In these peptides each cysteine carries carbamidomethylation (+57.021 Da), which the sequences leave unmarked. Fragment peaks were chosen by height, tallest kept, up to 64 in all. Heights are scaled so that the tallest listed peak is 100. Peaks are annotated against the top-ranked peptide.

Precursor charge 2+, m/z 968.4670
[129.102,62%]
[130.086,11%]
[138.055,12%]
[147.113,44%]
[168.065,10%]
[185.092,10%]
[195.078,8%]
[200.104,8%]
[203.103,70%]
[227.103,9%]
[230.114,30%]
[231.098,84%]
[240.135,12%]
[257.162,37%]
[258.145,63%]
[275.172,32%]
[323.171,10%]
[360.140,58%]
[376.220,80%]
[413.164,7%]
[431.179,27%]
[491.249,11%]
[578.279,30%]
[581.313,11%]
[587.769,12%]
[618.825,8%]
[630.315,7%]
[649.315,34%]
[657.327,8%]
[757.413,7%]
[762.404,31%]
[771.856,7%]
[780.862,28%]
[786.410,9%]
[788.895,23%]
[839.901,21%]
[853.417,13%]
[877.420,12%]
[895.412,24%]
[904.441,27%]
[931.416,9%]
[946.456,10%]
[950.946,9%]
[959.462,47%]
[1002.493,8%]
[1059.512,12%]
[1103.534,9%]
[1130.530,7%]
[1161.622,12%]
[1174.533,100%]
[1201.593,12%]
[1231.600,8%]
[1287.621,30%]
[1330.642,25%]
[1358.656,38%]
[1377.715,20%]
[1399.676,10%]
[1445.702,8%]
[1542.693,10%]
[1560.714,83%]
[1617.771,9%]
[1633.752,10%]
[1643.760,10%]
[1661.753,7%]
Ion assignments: {"y1 +K": 147.113, "y2 +Q": 275.172, "y3 +T": 376.220, "y4 +D": 491.249, "y5 +S": 578.279, "y6 +A": 649.315, "y7 +I": 762.404, "y8 +D": 877.420, "y10 +RK": 1161.622, "y10(2+)": 581.313, "y12 +TD": 1377.715, "y14(2+) +AQ": 788.895, "y15(2+) +E": 853.417, "b2 +TE": 231.098, "b3 +E": 360.140, "b4 +A": 431.179, "b8": 931.416, "b9 +K": 1059.512, "b10 +D": 1174.533, "b10(2+)": 587.769, "b11 +I": 1287.621, "b12 +A": 1358.656, "b13 +S": 1445.702, "b14 +D": 1560.714, "b14(2+)": 780.862, "b15 +T": 1661.753, "b16(2+) +Q": 895.412, "y1-H2O": 129.102, "y1-NH3": 130.086, "y2-H2O": 257.162, "y2-NH3": 258.145, "y11-NH3(2+)": 630.315, "b4-H2O": 413.164, "b14-H2O": 1542.693, "b14-H2O(2+)": 771.856, "b15-H2O": 1643.760, "a2": 203.103, "precursor-H2O(2+)": 959.462, "AQ internal": 200.104, "QT internal": 230.114}
Suggested sequence: TEEAQTDRKDIASDTQK, probability 99%
Modified residues: none
Molecular formula: C77H130N24O34
Calculated mass: 1934.9181 Da
Error: +0.7 ppm
Bonds covered: 14 of 16
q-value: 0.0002

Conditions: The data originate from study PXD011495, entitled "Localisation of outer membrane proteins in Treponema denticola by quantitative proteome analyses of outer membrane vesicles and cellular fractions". The sample under study is from Treponema denticola ATCC 35405. The sample: strain: ATCC 35405. The proteins had been digested by trypsin. MS/MS acquired on Q Exactive.